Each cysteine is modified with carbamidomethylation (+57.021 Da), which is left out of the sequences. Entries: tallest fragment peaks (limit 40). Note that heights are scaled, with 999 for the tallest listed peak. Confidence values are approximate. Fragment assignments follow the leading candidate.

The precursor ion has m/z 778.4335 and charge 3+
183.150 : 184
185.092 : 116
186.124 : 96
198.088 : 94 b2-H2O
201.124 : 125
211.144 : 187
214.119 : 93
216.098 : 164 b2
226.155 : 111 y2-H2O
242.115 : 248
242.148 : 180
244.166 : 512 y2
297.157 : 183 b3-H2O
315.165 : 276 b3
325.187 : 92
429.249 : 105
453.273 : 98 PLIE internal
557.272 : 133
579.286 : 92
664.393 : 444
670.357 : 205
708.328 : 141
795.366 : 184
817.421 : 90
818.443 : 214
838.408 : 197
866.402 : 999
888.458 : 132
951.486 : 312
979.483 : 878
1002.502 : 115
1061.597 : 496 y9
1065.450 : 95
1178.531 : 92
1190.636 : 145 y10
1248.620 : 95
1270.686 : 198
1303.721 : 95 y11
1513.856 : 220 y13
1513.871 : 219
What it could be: {"QSVLQTYPLIEPHIDEILPK": "highly likely, 90%"}
Modified residues: none | Molecular formula: C108H173N25O32 | Matched intensity: 28% | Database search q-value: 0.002 | Taxon: Verticillium dahliae | Residues the ladder does not order: Q1-S2, L4-Y7, P8-L9, P12-L18, P19-K20

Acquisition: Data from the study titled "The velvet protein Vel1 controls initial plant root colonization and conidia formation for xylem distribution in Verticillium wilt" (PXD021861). The biological material was derived from Verticillium dahliae JR2. Sample details: strain: JR2; material: mycelium; medium: potato dextrose medium; time: 72 h growth; extract: GFP-Trap affinity pull-down. Proteolytic enzyme: trypsin. The experiment used Q Exactive HF as its mass spectrometer. Fragments with a clear isotope pattern were recalculated as singly charged ions.